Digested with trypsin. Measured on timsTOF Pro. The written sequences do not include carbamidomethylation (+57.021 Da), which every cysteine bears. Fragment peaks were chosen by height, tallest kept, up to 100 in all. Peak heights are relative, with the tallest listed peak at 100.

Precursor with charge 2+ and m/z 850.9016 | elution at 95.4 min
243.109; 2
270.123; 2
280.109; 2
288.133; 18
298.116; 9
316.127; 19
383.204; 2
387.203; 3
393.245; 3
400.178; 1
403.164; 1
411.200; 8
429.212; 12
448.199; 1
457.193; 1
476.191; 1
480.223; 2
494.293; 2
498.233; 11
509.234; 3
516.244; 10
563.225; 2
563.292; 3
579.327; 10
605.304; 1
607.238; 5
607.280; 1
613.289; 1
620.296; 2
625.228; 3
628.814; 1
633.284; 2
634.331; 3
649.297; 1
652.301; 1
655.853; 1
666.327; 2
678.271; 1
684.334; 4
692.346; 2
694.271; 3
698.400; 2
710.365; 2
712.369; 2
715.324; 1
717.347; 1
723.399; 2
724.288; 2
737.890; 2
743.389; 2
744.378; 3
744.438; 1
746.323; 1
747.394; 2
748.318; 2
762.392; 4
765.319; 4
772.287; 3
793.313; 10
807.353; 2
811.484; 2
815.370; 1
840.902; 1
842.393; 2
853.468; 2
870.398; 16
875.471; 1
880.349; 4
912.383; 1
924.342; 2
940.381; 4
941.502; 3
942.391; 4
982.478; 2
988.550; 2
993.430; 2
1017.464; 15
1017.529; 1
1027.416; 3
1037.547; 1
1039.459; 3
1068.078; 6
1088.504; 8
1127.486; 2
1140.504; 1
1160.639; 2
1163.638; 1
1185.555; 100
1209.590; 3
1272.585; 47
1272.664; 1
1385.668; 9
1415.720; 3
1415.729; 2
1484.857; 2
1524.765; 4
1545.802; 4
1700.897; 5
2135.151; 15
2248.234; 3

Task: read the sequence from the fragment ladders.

The precursor at m/z 850.9016, charge 2+, has a neutral mass of 1699.789 Da.

y series (read from the C-terminus; start 19.018, water plus a proton):
y(n) 393.245: +374.227 = residues left unassigned
y(n) 579.327: +186.082 = W
y(n) 710.365: +131.038 = M
y(n) 870.398: +160.033 = C(+57.02)
y(n) 1017.464: +147.066 = F
y(n) 1088.504: +71.040 = A
y(n) 1185.555: +97.051 = P
y(n) 1272.585: +87.030 = S
y(n) 1385.668: +113.083 = L/I
End of the y ladder to MH+: 315.13 = maybe E + W; order not shown

In the b series, reading runs from the N-terminus and begins at a proton (1.007):
b2 316.127: +315.120 = maybe E + W; order not shown
b3 429.212: +113.085 = L/I
b4 516.244: +87.032 = S
b5 613.289: +97.045 = P
b6 684.334: +71.045 = A

Reading, N- to C-terminus: [315.120 Da]LSPAFCMW[374.227 Da] (unresolved stretches are given as masses). Any L could be I.

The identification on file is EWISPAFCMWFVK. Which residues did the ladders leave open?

315.120 Da is EW, whose residues add up to 315.122.
374.227 Da is FVK, whose residues add up to 374.232.
Peptide mass: 1699.789 Da (calculated).

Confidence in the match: confident, 99%
Fragment annotation: 288.13 is a_2+, 298.12 is b_2-H2O+, 316.13 is b_2+, 387.20 is WIS internal, 393.25 is y_3+, 411.20 is b_3-H2O+, 429.21 is b_3+, 476.19 is PAFC internal, 498.23 is b_4-H2O+, 509.23 is y_7++, 516.24 is b_4+, 579.33 is y_4+, 607.24 is PAFCM internal, 613.29 is b_5+, 625.23 is FCMW internal, 666.33 is b_6-H2O+, 684.33 is b_6+, 710.37 is y_5+, 793.31 is PAFCMW internal, 842.39 is precursor-NH3++, 870.40 is y_6+, 1017.46 is y_7+, 1088.50 is y_8+, 1185.56 is y_9+, 1272.59 is y_10+, 1385.67 is y_11+